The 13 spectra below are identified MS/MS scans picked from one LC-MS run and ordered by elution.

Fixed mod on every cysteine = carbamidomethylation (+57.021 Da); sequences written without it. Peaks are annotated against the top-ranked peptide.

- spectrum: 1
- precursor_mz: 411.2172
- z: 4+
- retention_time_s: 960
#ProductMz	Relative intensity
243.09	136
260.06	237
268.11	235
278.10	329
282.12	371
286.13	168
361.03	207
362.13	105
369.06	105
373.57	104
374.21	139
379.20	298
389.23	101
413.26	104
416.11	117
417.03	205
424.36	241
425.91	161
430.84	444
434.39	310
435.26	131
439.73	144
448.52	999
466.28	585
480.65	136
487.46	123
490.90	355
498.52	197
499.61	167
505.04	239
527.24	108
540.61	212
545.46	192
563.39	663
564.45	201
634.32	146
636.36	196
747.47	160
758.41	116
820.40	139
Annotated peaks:
mz,ion
278.10,y2
379.20,y3
466.28,y4
282.12,y5^2
634.32,y6
747.47,y7
374.21,y7^2
260.06,b2
758.41,b6
448.52,b7^2
505.04,b8^2
540.61,b9^2
243.09,b2-NH3
563.39,y10^2 or y5
Proposed peptides: {"MQKEIQHLAPSTMK": "99%"}

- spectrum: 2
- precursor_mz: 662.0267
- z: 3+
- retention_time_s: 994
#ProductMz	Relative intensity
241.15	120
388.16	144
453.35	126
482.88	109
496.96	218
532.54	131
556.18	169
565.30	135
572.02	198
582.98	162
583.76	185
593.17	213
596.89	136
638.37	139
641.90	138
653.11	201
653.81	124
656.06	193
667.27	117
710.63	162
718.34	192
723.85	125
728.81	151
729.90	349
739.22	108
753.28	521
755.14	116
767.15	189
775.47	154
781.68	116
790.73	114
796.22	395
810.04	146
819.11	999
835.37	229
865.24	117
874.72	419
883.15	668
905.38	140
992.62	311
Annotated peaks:
mz,ion
905.38,y8
453.35,y8^2
532.54,y10^2
596.89,y11^2
653.81,y12^2
710.63,y13^2
767.15,y14^2
835.37,y15^2
565.30,b5
775.47,b7-NH3
496.96,y9^2 or b9^2
992.62,y9 or b9
Proposed peptides: {"SVKHLLNEASGSVCKVQK": "90%"}

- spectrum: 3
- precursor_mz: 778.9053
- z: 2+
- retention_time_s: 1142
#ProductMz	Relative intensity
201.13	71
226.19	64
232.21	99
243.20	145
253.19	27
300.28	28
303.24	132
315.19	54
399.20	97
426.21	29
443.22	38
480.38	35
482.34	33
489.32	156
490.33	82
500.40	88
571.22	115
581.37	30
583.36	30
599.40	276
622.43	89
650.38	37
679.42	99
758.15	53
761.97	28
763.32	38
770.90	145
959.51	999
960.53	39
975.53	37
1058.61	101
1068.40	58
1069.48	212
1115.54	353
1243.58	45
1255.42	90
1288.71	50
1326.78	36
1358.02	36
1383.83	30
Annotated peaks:
mz,ion
303.24,y2
489.32,y4
583.36,b5
1068.40,b9
253.19,b2-NH3
426.21,a4
Proposed peptides: {"IRAIEQELDGEQR": "90%"}

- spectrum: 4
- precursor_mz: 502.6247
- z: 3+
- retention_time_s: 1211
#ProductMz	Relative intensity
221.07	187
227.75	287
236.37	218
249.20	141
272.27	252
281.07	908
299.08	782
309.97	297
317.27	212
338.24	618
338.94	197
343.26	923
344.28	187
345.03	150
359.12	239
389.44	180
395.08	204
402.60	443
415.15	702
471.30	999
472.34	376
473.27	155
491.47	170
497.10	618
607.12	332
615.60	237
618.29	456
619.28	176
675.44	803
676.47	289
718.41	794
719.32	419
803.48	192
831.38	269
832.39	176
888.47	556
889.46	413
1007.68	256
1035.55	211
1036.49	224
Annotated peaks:
mz,ion
272.27,y2
343.26,y3
471.30,y4
236.37,y4^2
618.29,y5
675.44,y6
338.24,y6^2
395.08,y7^2
615.60,y11^2
718.41,b6
831.38,b7
888.47,b8
1035.55,b9
249.20,a2
472.34,y4 M+1
619.28,y5 M+1
676.47,y6 M+1
719.32,b6 M+1
832.39,b7 M+1
Proposed peptides: {"YIREVGLGFKAPR": "99%"}

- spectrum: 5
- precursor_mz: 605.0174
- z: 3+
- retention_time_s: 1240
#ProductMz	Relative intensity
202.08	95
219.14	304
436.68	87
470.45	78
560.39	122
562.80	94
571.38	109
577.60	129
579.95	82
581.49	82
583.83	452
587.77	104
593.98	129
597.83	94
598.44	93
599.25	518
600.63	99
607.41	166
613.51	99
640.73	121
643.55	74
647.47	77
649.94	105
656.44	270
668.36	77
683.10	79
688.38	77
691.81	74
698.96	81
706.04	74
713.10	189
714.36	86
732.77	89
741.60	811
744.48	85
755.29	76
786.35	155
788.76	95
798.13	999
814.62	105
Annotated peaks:
mz,ion
470.45,y4
598.44,y5
814.62,y7
571.38,y11^2
656.44,y13^2
713.10,y14^2
741.60,y15^2
798.13,y16^2
219.14,b2
786.35,b9
647.47,y13-H2O^2
581.49,y5-NH3 or y17^3
599.25,parent-H2O^3
Proposed peptides: {"AM[Oxidation]IGLVAGGGRTDKPLLK": "99%"}

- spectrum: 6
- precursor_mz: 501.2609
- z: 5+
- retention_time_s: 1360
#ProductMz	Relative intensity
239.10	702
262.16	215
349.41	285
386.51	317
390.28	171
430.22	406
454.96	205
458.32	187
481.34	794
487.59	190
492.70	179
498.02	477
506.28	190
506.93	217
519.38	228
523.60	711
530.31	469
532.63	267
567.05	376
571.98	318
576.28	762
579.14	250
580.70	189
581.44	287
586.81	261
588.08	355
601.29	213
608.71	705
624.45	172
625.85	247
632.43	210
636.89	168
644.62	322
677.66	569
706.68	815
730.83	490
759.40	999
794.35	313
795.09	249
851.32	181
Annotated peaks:
mz,ion
262.16,y2
390.28,y3
519.38,y4
632.43,y5
454.96,y7^2
523.60,y8^2
588.08,y9^2
644.62,y10^2
730.83,y12^2
487.59,y12^3
794.35,y14^2
851.32,y15^2
677.66,y19^3
706.68,y20^3
239.10,b2
530.31,b5
458.32,b9^2
608.71,b13^2
532.63,b16^3
586.81,b17^3
498.02,parent-H2O^5
Proposed peptides: {"THFSGSGKLAGGDIEHYLLEKSR": "99%"}

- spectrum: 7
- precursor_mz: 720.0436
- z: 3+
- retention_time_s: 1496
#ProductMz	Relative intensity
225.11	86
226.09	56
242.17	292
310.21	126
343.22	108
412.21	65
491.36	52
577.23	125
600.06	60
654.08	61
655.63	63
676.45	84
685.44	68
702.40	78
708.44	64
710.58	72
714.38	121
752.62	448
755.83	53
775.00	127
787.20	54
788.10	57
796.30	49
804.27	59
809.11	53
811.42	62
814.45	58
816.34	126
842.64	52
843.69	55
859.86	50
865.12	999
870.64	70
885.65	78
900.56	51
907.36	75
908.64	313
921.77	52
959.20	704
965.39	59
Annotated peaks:
mz,ion
310.21,y2
752.62,y13^2
788.10,y14^2
816.34,y15^2
865.12,y16^2
577.23,y16^3
908.64,y17^2
959.20,y18^2
242.17,b2
343.22,b3
676.45,y19-H2O^3
225.11,b2-NH3
412.21,b4-H2O
714.38,parent-H2O^3
Proposed peptides: {"IQTSPGAPPTLRGCAPMIYK": "90%"}

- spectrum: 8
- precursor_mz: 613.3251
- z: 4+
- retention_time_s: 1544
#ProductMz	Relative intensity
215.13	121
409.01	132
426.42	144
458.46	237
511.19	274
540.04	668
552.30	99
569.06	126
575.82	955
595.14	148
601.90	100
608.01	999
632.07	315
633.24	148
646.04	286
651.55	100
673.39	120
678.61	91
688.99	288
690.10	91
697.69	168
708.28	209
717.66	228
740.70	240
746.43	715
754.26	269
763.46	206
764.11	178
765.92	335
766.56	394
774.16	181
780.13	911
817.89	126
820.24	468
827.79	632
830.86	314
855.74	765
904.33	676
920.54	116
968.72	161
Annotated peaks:
mz,ion
409.01,y8^2
458.46,y9^2
540.04,y10^2
632.07,y12^2
688.99,y13^2
717.66,y14^2
765.92,y15^2
511.19,y15^3
830.86,y16^2
904.33,y17^2
646.04,y18^3
746.43,y21^3
780.13,y22^3
215.13,b2
920.54,b8
595.14,b11^2
651.55,b12^2
817.89,b15^2
763.46,a7
Proposed peptides: {"ITDSVKFEPGNLAYVTGGRNVGR": "99%"}

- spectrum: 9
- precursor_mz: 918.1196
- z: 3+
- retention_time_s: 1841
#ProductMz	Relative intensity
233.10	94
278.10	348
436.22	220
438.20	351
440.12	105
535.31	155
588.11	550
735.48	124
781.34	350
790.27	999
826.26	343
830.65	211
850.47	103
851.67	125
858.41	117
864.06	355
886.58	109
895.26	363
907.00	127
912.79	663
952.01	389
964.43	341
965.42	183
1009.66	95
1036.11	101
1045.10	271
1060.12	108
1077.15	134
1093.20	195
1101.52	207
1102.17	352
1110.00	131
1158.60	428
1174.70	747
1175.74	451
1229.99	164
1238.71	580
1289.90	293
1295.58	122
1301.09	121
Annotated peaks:
mz,ion
436.22,y4
535.31,y5
735.48,y7
850.47,y8
1174.70,y11
588.11,y11^2
830.65,y15^2
1101.52,y19^2
1158.60,y20^2
864.06,y22^3
438.20,b3
790.27,b12^2
1009.66,b16^2
1060.12,b17^2
1110.00,b18^2
278.10,y2 or b2
895.26,y16^2 or b14^2
964.43,y9 or b7
1295.58,y22^2 or b22-NH3^2
1175.74,y11 M+1
Proposed peptides: {"YNCLNWLEKNKDPLNDTVVSAMK": "99%"}

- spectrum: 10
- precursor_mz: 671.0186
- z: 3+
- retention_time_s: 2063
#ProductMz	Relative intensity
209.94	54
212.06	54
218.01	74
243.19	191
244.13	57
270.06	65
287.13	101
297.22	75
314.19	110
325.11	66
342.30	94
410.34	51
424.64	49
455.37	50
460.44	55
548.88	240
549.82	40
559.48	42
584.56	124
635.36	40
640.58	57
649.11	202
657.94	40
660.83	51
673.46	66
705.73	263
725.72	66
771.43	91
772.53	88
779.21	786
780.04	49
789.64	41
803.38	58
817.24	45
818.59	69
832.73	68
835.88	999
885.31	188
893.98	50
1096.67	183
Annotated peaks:
mz,ion
287.13,y4^2
1096.67,y9
548.88,y9^2
649.11,y11^2
705.73,y12^2
779.21,y13^2
835.88,y14^2
885.31,y15^2
243.19,b3
342.30,b4
455.37,b5
314.19,a4
Proposed peptides: {"AGNVLFLEAPRDVGYSFR": "90%"}

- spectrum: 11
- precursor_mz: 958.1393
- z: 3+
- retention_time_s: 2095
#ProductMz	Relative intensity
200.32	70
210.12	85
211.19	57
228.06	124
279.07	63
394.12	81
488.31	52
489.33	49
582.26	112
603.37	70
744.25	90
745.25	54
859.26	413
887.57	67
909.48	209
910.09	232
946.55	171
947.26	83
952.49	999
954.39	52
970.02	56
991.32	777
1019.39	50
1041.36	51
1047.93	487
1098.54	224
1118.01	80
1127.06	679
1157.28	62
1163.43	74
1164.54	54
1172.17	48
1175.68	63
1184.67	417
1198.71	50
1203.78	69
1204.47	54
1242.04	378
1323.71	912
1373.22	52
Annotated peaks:
mz,ion
1163.43,y9
582.26,y9^2
859.26,y14^2
909.48,y15^2
991.32,y16^2
1047.93,y17^2
1098.54,y18^2
1127.06,y19^2
1242.04,y21^2
228.06,b2
210.12,b2-H2O
488.31,b4-H2O
603.37,b5-H2O
1198.71,b21-H2O^2
200.32,a2
952.49,parent-H2O^3
1164.54,y9 M+1
Proposed peptides: {"QVYDDGTLYTPEVLDMTTEELRKR": "90%"}

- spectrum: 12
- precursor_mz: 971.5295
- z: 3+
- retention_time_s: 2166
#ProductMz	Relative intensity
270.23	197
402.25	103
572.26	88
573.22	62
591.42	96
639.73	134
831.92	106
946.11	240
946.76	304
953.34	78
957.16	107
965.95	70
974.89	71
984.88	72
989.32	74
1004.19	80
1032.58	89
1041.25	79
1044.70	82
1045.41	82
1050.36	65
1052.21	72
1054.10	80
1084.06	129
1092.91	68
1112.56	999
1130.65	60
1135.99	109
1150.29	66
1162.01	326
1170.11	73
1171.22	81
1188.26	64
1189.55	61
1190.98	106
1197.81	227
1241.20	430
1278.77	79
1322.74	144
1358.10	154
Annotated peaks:
mz,ion
1278.77,y12
946.11,y18^2
1084.06,y20^2
1112.56,y21^2
1162.01,y22^2
1358.10,y26^2
270.23,b3
591.42,b6
1188.26,y23-H2O^2
965.95,parent-H2O^3
Proposed peptides: {"VVAYSAVGCDPTIMGIGPAPAIREVLKK": "90%"}

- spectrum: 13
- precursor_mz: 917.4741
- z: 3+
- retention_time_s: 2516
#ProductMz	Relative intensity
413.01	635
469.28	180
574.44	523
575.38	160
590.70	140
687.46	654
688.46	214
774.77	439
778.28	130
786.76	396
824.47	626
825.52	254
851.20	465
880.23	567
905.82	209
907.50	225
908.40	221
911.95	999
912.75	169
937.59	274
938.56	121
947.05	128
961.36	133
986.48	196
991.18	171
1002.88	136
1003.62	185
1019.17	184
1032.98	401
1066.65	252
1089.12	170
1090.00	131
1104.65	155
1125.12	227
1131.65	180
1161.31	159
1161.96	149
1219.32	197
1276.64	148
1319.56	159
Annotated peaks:
mz,ion
574.44,y5
687.46,y6
824.47,y7
413.01,y7^2
937.59,y8
469.28,y8^2
1066.65,y9
1161.31,y20^2
774.77,y20^3
851.20,y22^3
1319.56,y23^2
880.23,y23^3
786.76,b14^2
907.50,b16^2
1032.98,b18^2
1089.12,b19^2
575.38,y5 M+1
688.46,y6 M+1
825.52,y7 M+1
938.56,y8 M+1
Proposed peptides: {"LSNDNSDLARQVEELEIHLATINR": "90%"}

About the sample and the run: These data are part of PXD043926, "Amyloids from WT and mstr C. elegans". Origin (species): Caenorhabditis elegans. Young adult worms homogenized in NP-40 lysis buffer, Benzonase-treated; insoluble pellet washed, amyloids recovered in water washes and salted out with 200 mM NaCl; trypsin and chymotrypsin digestion; Orbitrap Fusion Lumos LC-MS/MS. The proteins were cleaved with trypsin. Fragmentation by HCD; spectra measured on Orbitrap Fusion Lumos. Fragment m/z values are accurate only to about 0.5.